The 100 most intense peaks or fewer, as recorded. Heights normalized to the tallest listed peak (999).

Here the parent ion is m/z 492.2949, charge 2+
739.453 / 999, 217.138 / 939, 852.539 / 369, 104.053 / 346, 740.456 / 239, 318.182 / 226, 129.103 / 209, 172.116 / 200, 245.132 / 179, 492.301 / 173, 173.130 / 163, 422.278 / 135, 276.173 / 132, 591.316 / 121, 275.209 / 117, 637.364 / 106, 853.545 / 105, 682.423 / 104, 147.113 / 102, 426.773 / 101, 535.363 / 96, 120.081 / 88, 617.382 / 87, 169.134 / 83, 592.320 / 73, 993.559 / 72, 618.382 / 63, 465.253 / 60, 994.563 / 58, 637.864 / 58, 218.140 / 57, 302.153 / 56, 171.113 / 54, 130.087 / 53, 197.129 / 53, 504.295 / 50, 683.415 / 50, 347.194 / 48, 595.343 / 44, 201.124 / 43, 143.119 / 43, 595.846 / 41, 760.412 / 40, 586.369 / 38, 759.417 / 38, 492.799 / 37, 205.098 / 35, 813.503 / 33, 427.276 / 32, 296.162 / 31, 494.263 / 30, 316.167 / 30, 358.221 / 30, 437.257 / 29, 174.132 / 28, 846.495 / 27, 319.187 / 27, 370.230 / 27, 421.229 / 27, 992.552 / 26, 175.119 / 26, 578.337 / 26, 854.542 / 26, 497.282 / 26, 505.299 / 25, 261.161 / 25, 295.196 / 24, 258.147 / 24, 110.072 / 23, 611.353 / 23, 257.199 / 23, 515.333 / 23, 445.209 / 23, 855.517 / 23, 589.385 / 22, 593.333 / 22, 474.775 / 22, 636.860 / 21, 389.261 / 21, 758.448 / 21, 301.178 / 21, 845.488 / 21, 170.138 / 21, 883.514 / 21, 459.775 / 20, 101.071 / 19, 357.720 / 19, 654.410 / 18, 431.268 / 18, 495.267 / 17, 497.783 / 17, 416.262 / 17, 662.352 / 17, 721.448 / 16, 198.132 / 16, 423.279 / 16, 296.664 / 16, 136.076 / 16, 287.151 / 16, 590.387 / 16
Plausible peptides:
#1 MLGFLFKK (99%)
Molecular formula: C49H78N10O9S
Error: +8.0 ppm
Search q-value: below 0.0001
Protein's organism: Nitratidesulfovibrio vulgaris
Observed mass: 982.575 Da
Stretches of unproven order: none
Assigned peaks: y6 739.453, a2 217.138, y7 852.539, Imm-M 104.053, y6 M+1 740.456, internal LGF 318.182, y1-H2O 129.103, b2 245.132, y3 422.278, internal FK 276.173, y2 275.209, y7 M+1 853.545, y1 147.113, y7^2 426.773, y4 535.363, Imm-F 120.081, internal GFLF 465.253, a2 M+1 218.140, b3 302.153, internal LG 171.113, y1-NH3 130.087, internal LG-CO 143.119, internal GF 205.098, y7^2 M+1 427.276, internal LGF M+1 319.187, y6^2 370.230, y7 M+2 854.542, internal FL 261.161, y2-H2O 257.199, internal LGFL 431.268, y3 M+1 423.279

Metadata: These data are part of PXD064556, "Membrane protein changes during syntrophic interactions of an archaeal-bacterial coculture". Species in the dataset: Nitratidesulfovibrio vulgaris str. Hildenborough and Methanococcus maripaludis S2. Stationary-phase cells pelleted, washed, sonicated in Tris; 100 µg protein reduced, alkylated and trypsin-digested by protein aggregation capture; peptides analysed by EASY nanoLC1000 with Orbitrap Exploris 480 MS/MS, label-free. The sample: material: whole cells; medium: CCMA medium, anaerobic, 37 °C; time: stationary phase. Digested with trypsin. Instrument and fragmentation method: Orbitrap Exploris 480, HCD.